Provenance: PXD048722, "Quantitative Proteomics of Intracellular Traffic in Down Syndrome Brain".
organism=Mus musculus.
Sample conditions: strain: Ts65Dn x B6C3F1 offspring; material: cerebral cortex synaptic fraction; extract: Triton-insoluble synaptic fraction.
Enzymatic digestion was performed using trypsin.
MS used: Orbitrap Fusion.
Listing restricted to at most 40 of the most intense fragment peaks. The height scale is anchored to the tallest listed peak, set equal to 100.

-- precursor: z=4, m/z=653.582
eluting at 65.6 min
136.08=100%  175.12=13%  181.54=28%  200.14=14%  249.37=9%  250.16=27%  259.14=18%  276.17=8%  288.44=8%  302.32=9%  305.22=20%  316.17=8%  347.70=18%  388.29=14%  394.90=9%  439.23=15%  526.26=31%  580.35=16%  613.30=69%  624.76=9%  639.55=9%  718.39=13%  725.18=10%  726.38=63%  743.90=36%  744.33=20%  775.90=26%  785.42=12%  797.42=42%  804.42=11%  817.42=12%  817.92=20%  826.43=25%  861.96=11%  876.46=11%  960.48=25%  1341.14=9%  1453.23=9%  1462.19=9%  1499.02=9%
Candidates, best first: {"K[+304.2071]M[+15.9949]NISRQEQDTYALSSYTR": 0.90, "[+304.2071]-KM[+15.9949]NISRQEQDTYALSSYTR": 0.10}
Mods: a TMTpro tag on K1 and oxidation on M2; Chemical formula: C104[13C]7H180N30[15N]2O38S; Explained intensity: 65%; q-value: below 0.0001; Residues the ladder does not order: K1-M2, I4-Q9
Ions assigned for the leading candidate: Imm-Y 136.08; y1+ 175.12; y2-NH3+ 259.14; y2+ 276.17; tag ion 305.22; b3++ 347.70; y3+ 439.23; y4+ 526.26; b2+ 580.35; y5+ 613.30; b9++ 718.39; y6+ 726.38; b10++ 775.90; y7+ 797.42; b11-H2O++ 817.42; b11-H2O++ M+1 817.92; b11++ 826.43; y8+ 960.48